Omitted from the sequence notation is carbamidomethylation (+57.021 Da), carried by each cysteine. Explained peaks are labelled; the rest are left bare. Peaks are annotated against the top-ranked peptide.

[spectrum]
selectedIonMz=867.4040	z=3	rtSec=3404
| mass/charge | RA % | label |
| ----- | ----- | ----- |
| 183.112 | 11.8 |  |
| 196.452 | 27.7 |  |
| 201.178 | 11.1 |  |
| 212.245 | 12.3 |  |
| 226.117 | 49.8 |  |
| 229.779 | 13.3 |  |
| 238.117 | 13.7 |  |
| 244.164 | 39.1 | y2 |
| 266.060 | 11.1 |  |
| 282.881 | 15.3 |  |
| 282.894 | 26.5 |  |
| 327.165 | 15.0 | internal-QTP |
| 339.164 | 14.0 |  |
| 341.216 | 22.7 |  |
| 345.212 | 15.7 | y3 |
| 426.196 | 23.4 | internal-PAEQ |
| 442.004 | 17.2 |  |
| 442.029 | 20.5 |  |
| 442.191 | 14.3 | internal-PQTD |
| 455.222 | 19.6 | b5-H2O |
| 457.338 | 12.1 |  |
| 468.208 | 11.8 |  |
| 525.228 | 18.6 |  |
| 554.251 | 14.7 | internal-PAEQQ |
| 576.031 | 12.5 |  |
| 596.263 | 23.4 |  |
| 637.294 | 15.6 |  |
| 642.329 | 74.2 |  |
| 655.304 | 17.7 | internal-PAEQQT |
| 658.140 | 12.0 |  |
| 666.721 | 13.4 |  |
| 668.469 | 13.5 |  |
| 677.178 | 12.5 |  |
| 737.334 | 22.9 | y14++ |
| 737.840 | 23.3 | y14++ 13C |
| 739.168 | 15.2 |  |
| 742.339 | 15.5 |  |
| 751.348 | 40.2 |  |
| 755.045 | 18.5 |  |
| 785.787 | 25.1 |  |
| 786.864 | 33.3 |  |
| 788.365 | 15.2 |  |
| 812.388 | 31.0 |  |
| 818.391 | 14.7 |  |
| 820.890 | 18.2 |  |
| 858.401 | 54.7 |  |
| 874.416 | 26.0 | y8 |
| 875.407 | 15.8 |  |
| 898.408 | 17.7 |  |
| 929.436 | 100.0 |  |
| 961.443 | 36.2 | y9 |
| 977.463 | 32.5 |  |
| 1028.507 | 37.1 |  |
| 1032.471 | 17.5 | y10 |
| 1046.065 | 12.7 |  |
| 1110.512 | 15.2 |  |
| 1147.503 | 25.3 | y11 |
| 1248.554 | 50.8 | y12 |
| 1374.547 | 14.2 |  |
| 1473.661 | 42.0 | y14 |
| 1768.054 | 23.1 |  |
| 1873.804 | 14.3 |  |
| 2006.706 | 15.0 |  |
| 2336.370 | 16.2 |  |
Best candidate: TGLSNPAEQQTPQTDASGDVEETPK - 0.90
Matched intensity: 27%
Bonds covered: 8 of 24
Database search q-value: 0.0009
Protein's organism: Sparus aurata
Stretches of unproven order: T1-T11, P12-Q13, G18-E22, P24-K25

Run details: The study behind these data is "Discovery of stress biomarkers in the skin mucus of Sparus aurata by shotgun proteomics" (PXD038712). The sample comes from Sparus aurata. Digestion was done with trypsin. MS used: Q Exactive.